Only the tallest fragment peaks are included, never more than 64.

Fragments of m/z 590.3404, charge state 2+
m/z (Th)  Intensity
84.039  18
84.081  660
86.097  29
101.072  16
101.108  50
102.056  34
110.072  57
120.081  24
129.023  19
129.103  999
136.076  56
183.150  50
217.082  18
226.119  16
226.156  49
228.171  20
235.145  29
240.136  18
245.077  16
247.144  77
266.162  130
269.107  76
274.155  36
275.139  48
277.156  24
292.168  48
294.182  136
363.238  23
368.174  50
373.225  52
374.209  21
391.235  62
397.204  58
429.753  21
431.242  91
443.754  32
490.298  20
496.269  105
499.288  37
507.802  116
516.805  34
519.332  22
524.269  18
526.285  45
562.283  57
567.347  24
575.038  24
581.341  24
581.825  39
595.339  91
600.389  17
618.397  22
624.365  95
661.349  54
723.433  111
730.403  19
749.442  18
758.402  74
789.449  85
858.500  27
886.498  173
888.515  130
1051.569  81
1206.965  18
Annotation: 84.081 [immonium K-NH3]; 101.108 [a1]; 110.072 [immonium H]; 120.081 [immonium F]; 136.076 [immonium Y]; 274.155 [b2-H2O]; 275.139 [b2-NH3]; 277.156 [y2-NH3]; 292.168 [b2]; 294.182 [y2]; 363.238 [a3]; 368.174 [internal-VMH]; 373.225 [b3-H2O]; 374.209 [b3-NH3]; 391.235 [b3]; 397.204 [internal-MHK]; 431.242 [y3]; 443.754 [b7(2+)]; 496.269 [internal-KVMH]; 499.288 [b8-NH3(2+)]; 507.802 [b8(2+)]; 519.332 [b4]; 526.285 [y8(2+)]; 562.283 [y4]; 581.341 [parent-H2O(2+)]; 581.825 [parent-NH3(2+)]; 600.389 [b5-H2O]; 618.397 [b5]; 661.349 [y5]; 749.442 [b6]; 789.449 [y6]; 858.500 [a7]; 886.498 [b7]; 888.515 [y7]; 1051.569 [y8]
Putative peptide: KYVKVMHKF
Assignment confidence: 99%
PTMs: none
Precursor mass error: +2.4 ppm
Bonds covered: 8 of 8
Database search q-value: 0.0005
Protein match: Zinc finger protein 138 (ZNF138, P52744)
Location: 86-94
Protein's organism: Homo sapiens
Residues whose order the peaks leave open: none

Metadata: Taxon: Homo sapiens. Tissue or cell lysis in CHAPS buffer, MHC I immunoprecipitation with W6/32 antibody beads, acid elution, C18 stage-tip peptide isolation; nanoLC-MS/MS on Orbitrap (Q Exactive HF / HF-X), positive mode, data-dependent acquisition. Experimental condition: extract: MHC class I immunoprecipitated peptides. The peptides were measured without protease digestion.